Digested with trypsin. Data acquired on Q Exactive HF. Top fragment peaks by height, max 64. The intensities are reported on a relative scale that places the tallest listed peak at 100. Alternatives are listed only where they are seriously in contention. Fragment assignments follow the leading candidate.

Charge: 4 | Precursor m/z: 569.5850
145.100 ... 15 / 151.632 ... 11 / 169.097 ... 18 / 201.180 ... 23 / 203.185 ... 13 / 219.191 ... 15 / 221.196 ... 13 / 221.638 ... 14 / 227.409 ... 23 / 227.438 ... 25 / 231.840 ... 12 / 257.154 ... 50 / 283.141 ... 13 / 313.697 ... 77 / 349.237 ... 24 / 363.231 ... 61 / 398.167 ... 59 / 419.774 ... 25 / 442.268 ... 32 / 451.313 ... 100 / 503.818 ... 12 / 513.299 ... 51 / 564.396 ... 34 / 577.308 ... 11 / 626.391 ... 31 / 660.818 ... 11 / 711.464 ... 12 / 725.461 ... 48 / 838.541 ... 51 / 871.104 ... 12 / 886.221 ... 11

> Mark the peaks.
y1 +K[iTRAQ8plex] 451.313
y2 +L 564.396
y3 +F 711.464
b1 +[iTRAQ8plex]-H 442.268
b1++ 221.638
b2 +A 513.299
b2++ 257.154
b3 +L 626.391
b3++ 313.697
b4 +V 725.461
b4++ 363.231
b5 +L 838.541
b5++ 419.774
b7++ +PA 503.818
internal-PA 169.097
internal-PAGGD 398.167

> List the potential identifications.
[iTRAQ8plex]-HALVLPAGGDLTDFLK[iTRAQ8plex] (very high)